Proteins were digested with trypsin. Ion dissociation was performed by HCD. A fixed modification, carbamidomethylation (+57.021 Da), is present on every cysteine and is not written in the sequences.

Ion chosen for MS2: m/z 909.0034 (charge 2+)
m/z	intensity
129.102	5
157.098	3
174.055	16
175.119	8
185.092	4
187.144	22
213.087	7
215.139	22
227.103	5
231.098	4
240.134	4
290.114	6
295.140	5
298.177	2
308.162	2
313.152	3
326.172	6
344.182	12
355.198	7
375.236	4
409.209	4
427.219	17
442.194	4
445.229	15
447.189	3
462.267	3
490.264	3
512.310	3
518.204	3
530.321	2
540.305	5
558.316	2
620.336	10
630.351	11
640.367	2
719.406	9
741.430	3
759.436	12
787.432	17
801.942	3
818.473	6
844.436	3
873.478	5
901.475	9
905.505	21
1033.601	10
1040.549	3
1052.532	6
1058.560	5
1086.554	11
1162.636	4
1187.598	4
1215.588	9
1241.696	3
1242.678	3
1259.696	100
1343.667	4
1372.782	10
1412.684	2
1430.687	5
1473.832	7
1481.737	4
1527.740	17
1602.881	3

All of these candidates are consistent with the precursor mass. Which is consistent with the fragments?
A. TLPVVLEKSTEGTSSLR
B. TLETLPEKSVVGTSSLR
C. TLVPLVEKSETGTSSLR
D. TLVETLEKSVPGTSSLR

Option: B; peptide: TLETLPEKSVVGTSSLR. A count of matched b and y ions gives 7 for A, 19 for B, 7 for C and 7 for D.

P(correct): 99%
Marked peaks:
175.119 y(1)
375.236 y(3)
462.267 y(4)
620.336 y(6)
719.406 y(7)
818.473 y(8)
905.505 y(9)
1033.601 y(10)
1162.636 y(11)
1259.696 y(12)
630.351 y(12)++
1372.782 y(13)
1473.832 y(14)
1602.881 y(15)
801.942 y(15)++
215.139 b(2)
344.182 b(3)
445.229 b(4)
558.316 b(5)
1241.696 y(12)-H2O
1242.678 y(12)-NH3
326.172 b(3)-H2O
427.219 b(4)-H2O
540.305 b(5)-H2O
187.144 a(2)
530.321 a(5)
129.102 int. VG-CO
157.098 int. VG
213.087 int. ET-H2O
227.103 int. PE
231.098 int. ET
355.198 int. PEK
640.367 int. PEKSVV